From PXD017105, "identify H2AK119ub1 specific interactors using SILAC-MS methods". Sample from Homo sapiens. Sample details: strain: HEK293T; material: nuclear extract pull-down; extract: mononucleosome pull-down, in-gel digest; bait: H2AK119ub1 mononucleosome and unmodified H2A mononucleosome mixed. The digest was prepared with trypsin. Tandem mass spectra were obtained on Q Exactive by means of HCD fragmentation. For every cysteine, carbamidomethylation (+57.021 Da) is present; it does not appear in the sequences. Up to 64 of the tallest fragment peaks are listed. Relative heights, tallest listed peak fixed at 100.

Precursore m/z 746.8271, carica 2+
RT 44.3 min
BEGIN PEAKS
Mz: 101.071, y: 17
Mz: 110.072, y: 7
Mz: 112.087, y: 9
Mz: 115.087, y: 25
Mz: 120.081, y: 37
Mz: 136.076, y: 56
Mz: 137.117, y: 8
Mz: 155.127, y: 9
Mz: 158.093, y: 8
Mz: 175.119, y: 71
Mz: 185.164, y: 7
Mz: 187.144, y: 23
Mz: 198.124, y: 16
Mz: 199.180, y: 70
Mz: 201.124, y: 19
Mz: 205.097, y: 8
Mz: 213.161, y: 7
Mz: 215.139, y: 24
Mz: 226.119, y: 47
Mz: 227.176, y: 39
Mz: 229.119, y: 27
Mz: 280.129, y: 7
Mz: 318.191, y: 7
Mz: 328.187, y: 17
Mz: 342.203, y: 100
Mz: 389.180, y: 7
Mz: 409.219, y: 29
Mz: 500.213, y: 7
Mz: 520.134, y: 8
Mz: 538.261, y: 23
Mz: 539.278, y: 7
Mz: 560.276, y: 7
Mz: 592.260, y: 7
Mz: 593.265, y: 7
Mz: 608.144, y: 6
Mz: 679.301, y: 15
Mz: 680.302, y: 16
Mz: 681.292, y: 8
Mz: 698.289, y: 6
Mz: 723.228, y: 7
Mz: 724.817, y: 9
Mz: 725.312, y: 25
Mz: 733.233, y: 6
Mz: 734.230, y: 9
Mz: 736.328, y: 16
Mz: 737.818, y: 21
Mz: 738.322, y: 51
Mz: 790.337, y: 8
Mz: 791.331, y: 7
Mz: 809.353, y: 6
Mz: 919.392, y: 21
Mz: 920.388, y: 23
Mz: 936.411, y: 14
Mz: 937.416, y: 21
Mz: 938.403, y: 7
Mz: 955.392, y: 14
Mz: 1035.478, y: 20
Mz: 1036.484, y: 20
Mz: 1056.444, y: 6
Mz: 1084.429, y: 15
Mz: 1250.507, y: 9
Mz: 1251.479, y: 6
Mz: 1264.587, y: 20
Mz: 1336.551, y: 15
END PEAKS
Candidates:
1) PQYQTWEEFSR and a sodium ion in place of a proton (+21.982 Da), position not fixed by the fragments, 0.90
Species: Homo sapiens
Precursor neutral mass: 1491.640 Da
Explained peaks:
BEGIN PEAKS
Mz: 101.071, y: 17, label: imm(Q)
Mz: 110.072, y: 7, label: ?
Mz: 112.087, y: 9, label: imm(R-NH3)
Mz: 115.087, y: 25, label: ?
Mz: 120.081, y: 37, label: imm(F)
Mz: 136.076, y: 56, label: imm(Y)
Mz: 137.117, y: 8, label: ?
Mz: 155.127, y: 9, label: ?
Mz: 158.093, y: 8, label: y_1-NH3
Mz: 175.119, y: 71, label: y_1
Mz: 185.164, y: 7, label: ?
Mz: 187.144, y: 23, label: ?
Mz: 198.124, y: 16, label: a_2
Mz: 199.180, y: 70, label: ?
Mz: 201.124, y: 19, label: ?
Mz: 205.097, y: 8, label: ?
Mz: 213.161, y: 7, label: ?
Mz: 215.139, y: 24, label: ?
Mz: 226.119, y: 47, label: b_2
Mz: 227.176, y: 39, label: ?
Mz: 229.119, y: 27, label: ?
Mz: 280.129, y: 7, label: ?
Mz: 318.191, y: 7, label: ?
Mz: 328.187, y: 17, label: ?
Mz: 342.203, y: 100, label: ?
Mz: 389.180, y: 7, label: b_3
Mz: 409.219, y: 29, label: y_3
Mz: 500.213, y: 7, label: b_4-NH3
Mz: 520.134, y: 8, label: ?
Mz: 538.261, y: 23, label: y_4
Mz: 539.278, y: 7, label: ?
Mz: 560.276, y: 7, label: ?
Mz: 592.260, y: 7, label: ?
Mz: 593.265, y: 7, label: ?
Mz: 608.144, y: 6, label: ?
Mz: 679.301, y: 15, label: ?
Mz: 680.302, y: 16, label: ?
Mz: 681.292, y: 8, label: ?
Mz: 698.289, y: 6, label: ?
Mz: 723.228, y: 7, label: ?
Mz: 724.817, y: 9, label: ?
Mz: 725.312, y: 25, label: ?
Mz: 733.233, y: 6, label: ?
Mz: 734.230, y: 9, label: ?
Mz: 736.328, y: 16, label: ?
Mz: 737.818, y: 21, label: parent-H2O++
Mz: 738.322, y: 51, label: parent-NH3++
Mz: 790.337, y: 8, label: ?
Mz: 791.331, y: 7, label: ?
Mz: 809.353, y: 6, label: ?
Mz: 919.392, y: 21, label: ?
Mz: 920.388, y: 23, label: ?
Mz: 936.411, y: 14, label: ?
Mz: 937.416, y: 21, label: ?
Mz: 938.403, y: 7, label: ?
Mz: 955.392, y: 14, label: b_7
Mz: 1035.478, y: 20, label: ?
Mz: 1036.484, y: 20, label: ?
Mz: 1056.444, y: 6, label: a_8
Mz: 1084.429, y: 15, label: b_8
Mz: 1250.507, y: 9, label: y_9-NH3
Mz: 1251.479, y: 6, label: ?
Mz: 1264.587, y: 20, label: ?
Mz: 1336.551, y: 15, label: ?
END PEAKS